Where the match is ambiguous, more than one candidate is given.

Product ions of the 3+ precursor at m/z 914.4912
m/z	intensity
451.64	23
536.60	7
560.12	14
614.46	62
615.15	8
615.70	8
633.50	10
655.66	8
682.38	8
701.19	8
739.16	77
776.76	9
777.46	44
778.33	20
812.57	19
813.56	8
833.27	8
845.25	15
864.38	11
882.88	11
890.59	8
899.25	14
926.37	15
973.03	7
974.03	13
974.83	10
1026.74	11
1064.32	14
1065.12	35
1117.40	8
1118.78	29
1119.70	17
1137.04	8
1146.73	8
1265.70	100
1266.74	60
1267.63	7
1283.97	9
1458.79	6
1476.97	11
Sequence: (+304.21)-VLFEDPLFPATDDSLYYK(+304.21)
Match probability: 0.90
Molecular formula: C118[13C]14H195N21[15N]4O37 | Calculated mass: 2740.4497 Da | Intensity explained: 71% | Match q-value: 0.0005
Ion assignments:
451.64	23	y1+
536.60	7	n/a
560.12	14	b7++
614.46	62	y2+
615.15	8	n/a
615.70	8	n/a
633.50	10	b8++
655.66	8	n/a
682.38	8	n/a
701.19	8	n/a
739.16	77	y10++
776.76	9	n/a
777.46	44	y3+
778.33	20	y3+ isotope
812.57	19	y11++
813.56	8	n/a
833.27	8	n/a
845.25	15	n/a
864.38	11	n/a
882.88	11	b13++
890.59	8	y4+
899.25	14	n/a
926.37	15	b14++
973.03	7	n/a
974.03	13	b15-H2O++
974.83	10	n/a
1026.74	11	n/a
1064.32	14	n/a
1065.12	35	n/a
1117.40	8	n/a
1118.78	29	b7+
1119.70	17	b7+ isotope
1137.04	8	b17-H2O++
1146.73	8	n/a
1265.70	100	b8+
1266.74	60	b8+ isotope
1267.63	7	n/a
1283.97	9	n/a
1458.79	6	y10-H2O+
1476.97	11	y10+

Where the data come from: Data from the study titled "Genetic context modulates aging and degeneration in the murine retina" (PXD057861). Sampled organism(s): Mus musculus. Conditions of this sample: material: retina; mixed conditions: nine mouse strains at 4, 12 and 18 months, both sexes, plus pooled carrier channel. enzyme=trypsin. Fragment spectra were generated by CID and measured on Orbitrap Eclipse. Expect fragment mass errors of up to 0.5 m/z.